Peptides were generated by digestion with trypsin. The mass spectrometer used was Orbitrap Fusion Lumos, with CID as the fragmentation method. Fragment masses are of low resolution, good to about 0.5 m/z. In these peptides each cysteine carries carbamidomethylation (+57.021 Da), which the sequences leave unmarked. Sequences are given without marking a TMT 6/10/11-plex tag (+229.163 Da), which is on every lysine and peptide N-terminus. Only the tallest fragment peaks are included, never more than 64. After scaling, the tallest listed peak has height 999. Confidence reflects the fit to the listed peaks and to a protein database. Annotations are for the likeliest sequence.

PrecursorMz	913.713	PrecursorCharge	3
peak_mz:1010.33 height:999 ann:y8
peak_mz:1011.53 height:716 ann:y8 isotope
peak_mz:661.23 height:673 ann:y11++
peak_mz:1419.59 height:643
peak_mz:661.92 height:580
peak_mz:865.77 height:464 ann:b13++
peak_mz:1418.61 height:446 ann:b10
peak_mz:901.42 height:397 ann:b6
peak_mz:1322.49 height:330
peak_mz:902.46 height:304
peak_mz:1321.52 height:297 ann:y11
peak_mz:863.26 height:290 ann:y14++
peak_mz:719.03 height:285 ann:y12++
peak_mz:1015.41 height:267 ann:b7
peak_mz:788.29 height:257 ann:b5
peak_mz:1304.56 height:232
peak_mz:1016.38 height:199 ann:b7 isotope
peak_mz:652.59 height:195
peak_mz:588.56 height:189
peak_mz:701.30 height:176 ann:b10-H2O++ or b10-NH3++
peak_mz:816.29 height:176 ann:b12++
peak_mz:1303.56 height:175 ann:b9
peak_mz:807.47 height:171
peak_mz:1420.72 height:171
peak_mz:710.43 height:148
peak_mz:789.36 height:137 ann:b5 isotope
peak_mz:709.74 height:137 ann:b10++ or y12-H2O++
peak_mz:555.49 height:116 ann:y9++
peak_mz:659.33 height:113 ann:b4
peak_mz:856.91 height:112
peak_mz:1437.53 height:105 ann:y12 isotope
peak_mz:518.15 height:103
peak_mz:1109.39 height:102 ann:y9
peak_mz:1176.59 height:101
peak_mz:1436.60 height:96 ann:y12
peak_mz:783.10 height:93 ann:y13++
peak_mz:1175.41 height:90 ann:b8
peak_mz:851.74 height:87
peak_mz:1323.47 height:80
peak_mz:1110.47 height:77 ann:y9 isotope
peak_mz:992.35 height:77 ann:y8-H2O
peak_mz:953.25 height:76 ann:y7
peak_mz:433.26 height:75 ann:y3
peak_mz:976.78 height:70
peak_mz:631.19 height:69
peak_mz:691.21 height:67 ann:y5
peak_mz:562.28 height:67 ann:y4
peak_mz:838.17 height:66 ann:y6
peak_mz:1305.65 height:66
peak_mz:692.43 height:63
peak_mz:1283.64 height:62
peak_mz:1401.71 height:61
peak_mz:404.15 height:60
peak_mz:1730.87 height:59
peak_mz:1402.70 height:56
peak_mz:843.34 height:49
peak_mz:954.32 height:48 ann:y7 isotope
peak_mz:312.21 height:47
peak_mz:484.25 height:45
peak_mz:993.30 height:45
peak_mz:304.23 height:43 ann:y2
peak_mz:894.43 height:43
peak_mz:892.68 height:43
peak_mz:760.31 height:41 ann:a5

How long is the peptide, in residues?
Its length is 21 residues.

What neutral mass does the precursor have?
The calculation (m/z − 1.00728) × 3 returns 2738.117 Da.

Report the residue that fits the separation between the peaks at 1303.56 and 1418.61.
The gap is 115.05, which matches aspartate (D), residue mass 115.03.

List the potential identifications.
1) DANEELNCQDPDVGDM[Oxidation]EEEER - near certain

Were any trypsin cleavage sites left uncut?
The peptide contains none.

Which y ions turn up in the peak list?
y2, y3, y4, y5, y6, y7, y8, y9, y11, y12, y13 and y14.

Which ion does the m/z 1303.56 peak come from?
m/z: 1303.56 | Ion: b9 | Description: the first 9 residues (DANEELNCQ), charge 1+

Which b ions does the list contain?
b4, b5, b6, b7, b8, b9, b10, b12 and b13.